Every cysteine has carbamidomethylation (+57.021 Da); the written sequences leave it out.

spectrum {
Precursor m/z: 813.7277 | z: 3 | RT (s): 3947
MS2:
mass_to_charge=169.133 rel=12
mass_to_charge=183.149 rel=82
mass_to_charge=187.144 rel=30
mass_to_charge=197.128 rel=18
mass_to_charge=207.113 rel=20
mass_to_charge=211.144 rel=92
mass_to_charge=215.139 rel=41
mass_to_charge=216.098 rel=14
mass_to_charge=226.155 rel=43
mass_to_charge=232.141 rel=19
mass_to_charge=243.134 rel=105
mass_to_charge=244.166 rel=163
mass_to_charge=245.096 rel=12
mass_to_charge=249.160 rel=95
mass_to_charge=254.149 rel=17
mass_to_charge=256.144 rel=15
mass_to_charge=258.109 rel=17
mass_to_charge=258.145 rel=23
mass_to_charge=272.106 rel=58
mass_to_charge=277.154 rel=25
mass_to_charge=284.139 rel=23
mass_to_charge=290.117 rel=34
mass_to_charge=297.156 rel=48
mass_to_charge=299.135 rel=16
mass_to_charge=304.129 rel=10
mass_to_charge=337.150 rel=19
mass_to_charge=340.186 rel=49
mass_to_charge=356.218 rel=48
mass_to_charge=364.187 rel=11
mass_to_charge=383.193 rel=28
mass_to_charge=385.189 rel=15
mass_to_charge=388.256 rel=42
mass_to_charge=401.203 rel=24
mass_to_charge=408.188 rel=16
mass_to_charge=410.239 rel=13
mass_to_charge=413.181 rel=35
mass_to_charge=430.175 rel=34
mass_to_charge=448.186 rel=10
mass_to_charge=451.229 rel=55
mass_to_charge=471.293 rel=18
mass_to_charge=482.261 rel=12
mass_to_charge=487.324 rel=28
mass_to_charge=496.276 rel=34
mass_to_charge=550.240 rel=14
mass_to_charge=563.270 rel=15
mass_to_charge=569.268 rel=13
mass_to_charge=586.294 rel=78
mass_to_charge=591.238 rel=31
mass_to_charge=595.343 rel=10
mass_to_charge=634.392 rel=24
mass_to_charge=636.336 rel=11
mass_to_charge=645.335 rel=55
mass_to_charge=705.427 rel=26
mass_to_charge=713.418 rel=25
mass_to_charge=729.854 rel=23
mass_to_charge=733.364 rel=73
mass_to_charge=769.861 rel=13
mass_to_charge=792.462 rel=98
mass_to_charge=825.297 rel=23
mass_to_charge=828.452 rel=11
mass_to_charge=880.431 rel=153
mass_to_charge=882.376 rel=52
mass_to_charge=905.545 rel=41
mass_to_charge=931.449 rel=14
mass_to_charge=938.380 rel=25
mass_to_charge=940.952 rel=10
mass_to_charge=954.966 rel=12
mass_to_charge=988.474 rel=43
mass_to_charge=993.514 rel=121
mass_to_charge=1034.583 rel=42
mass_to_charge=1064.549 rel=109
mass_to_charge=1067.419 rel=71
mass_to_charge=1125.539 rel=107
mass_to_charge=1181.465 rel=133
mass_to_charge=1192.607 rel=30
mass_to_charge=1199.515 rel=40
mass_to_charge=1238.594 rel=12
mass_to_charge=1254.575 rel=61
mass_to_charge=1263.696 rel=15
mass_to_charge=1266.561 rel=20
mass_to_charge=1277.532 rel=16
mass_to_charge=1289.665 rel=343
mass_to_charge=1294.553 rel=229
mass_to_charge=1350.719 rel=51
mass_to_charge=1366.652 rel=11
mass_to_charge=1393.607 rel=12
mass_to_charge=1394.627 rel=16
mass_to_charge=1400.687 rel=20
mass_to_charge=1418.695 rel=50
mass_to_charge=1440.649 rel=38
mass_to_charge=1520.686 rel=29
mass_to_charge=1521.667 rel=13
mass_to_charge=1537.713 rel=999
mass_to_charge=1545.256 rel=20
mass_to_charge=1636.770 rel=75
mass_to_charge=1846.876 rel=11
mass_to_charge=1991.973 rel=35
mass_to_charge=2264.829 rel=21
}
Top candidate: SAMGTIELVPWEHCDLENLPK - 99%
Mods: only the fixed ones
Elemental formula: C107H167N27O34S2
Error: +0.1 ppm
Cleavages seen: 12 of 20
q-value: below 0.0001
Peak annotations:
* 244.17 = y2
* 471.29 = y4
* 713.42 = y6
* 828.45 = y7
* 988.47 = y8
* 1125.54 = y9
* 563.27 = y9++
* 1254.58 = y10
* 1440.65 = y11
* 1537.71 = y12
* 1636.77 = y13
* 1991.97 = y16
* 290.12 = b3
* 448.19 = b5
* 226.16 = y2-H2O
* 1520.69 = y12-NH3
* 931.45 = y15-NH3++
* 272.11 = b3-H2O
* 430.18 = b5-H2O
* 356.22 = internal IEL
* 401.20 = internal GTIE
* 413.18 = internal PWE
* 550.24 = internal PWEH
* 825.30 = internal PWEHCD

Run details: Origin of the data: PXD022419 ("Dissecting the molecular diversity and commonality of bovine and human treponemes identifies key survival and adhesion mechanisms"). The proteins were cleaved with trypsin. Analysis was carried out on Q Exactive.